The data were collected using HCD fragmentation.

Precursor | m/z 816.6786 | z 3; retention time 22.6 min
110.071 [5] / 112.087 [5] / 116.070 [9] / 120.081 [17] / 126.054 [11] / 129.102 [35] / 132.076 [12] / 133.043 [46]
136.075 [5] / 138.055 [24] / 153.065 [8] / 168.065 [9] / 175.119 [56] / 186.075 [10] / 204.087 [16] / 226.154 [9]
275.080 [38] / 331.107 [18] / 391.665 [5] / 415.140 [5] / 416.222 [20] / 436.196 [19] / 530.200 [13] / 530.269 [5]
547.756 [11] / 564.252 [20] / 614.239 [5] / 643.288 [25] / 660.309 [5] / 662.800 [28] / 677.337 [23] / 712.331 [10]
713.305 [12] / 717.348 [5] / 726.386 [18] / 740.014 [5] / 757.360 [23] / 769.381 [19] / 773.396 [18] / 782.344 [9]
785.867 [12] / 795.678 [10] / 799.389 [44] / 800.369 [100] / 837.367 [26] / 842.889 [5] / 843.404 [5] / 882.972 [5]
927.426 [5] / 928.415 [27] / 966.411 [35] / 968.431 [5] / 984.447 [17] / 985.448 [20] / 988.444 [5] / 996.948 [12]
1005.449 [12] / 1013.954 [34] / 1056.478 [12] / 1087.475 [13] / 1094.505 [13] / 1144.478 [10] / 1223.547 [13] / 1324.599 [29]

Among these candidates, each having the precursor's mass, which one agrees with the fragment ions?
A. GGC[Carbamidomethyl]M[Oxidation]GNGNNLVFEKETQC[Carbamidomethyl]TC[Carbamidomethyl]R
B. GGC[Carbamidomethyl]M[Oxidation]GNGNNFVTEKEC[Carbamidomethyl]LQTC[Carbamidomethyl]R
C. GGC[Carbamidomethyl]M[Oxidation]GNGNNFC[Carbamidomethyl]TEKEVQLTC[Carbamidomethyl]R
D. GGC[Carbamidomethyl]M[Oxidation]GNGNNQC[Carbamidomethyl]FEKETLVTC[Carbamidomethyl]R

Answer: B, GGC[Carbamidomethyl]M[Oxidation]GNGNNFVTEKEC[Carbamidomethyl]LQTC[Carbamidomethyl]R.

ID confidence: almost certain
Fragment ions:
mz,ion
175.119,y1+
133.043,imm(C(cam))
275.080,b3+
966.411,y7+
1013.954,y17++
1324.599,y10+
662.800,y10++
928.415,y15++
837.367,y6+
677.337,y5+
985.448,y16++
564.252,y4+
436.196,y3+
120.081,imm(F)
1087.475,y18++
1223.547,y9+
1094.505,y8+
1005.449,y17-NH3++
785.867,y12++
547.756,y8++
712.331,y11++
842.889,y13++
660.309,y5-NH3+
415.140,b5-CH4SO+
112.087,imm(R-NH3)